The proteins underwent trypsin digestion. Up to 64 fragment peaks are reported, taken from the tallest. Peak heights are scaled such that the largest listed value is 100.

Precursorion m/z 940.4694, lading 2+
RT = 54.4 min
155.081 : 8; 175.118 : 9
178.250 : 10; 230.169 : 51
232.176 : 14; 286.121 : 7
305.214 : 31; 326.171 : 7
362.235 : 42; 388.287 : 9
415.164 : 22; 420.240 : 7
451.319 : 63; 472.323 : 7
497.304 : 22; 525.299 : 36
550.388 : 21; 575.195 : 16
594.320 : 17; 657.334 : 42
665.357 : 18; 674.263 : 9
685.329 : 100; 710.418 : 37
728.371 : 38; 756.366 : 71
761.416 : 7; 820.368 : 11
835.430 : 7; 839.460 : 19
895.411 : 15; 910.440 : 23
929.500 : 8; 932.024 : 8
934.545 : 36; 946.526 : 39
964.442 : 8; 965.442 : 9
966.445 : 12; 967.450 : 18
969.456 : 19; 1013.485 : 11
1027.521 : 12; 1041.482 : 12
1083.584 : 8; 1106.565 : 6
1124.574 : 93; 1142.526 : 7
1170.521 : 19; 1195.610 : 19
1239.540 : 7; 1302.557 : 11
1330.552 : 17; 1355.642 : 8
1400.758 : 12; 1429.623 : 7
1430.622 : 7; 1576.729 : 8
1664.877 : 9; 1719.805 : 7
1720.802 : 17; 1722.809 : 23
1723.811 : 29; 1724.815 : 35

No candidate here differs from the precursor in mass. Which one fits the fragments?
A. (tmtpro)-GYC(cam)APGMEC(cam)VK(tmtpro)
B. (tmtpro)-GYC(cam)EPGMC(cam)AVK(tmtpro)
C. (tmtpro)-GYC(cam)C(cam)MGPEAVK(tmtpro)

Answer: A ((tmtpro)-GYC(cam)APGMEC(cam)VK(tmtpro)).

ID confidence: 0.99
Matched peaks:
685.329  b3
1124.574  y7
756.366  b4
451.319  y1
657.334  a3
362.235  b1
728.371  a4
710.418  y3
525.299  b2
305.214  cleaved tag
910.440  b6
497.304  a2
415.164  int. PGME
550.388  y2
1195.610  y8
839.460  y4
1170.521  b8
1330.552  b9
575.195  int. PGMEC(cam)
1041.482  b7
1027.521  y6
1302.557  a9
1013.485  a7
674.263  int. PGMEC(cam)V
155.081  int. PG
1355.642  y9
1142.526  a8
286.121  int. PGM
1430.622  b10 iso1
1429.623  b10
1106.565  y7-H2O